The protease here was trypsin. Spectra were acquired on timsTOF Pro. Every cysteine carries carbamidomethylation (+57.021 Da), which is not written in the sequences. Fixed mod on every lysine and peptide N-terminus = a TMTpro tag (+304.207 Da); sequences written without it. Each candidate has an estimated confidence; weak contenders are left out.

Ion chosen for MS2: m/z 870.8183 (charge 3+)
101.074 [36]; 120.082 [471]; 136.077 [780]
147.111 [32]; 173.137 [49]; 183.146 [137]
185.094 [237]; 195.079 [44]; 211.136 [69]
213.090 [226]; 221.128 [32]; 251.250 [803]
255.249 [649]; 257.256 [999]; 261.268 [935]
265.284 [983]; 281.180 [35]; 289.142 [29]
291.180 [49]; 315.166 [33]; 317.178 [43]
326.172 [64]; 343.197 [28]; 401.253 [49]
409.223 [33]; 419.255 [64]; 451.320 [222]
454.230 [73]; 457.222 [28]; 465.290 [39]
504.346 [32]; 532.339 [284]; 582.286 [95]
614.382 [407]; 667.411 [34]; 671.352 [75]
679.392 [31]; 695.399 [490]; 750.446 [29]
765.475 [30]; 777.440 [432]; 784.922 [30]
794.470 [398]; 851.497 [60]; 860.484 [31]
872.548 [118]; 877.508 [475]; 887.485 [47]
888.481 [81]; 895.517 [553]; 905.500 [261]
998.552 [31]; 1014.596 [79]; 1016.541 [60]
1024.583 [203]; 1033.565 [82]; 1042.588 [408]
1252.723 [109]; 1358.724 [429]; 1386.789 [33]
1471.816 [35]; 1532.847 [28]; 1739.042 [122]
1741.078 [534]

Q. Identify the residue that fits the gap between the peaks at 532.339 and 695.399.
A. The interval measures 163.060 and matches tyrosine (Y), residue mass 163.063.

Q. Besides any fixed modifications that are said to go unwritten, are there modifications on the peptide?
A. No, there is none to report.

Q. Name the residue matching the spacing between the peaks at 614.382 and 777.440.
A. With a residue mass of 163.063, tyrosine (Y) matches the gap of 163.058.

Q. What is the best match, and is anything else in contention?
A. NLYVTFPIPDLQQYYK
ID confidence: high

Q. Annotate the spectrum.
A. 120.082: Imm-F, 136.077: Imm-Y, 326.172: internal-IPD, 419.255: b(1), 451.320: y(1), 454.230: internal-PDLQ, 504.346: a(2), 532.339: b(2), 582.286: internal-PDLQQ, 614.382: y(2), 667.411: a(3), 671.352: y(8)-NH3++, 695.399: b(3), 777.440: y(3), 784.922: y(10)++, 794.470: b(4), 877.508: b(5)-H2O, 887.485: y(4)-H2O, 888.481: y(4)-NH3, 895.517: b(5), 905.500: y(4), 1014.596: a(6), 1016.541: y(5)-NH3, 1024.583: b(6)-H2O, 1033.565: y(5), 1042.588: b(6), 1252.723: b(8), 1358.724: y(8), 1471.816: y(9)

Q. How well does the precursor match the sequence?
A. The theoretical m/z is 870.8203, which gives an error of -2.3 ppm.

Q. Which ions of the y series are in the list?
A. y1, y2, y3, y4, y5, y8, y9 and y10.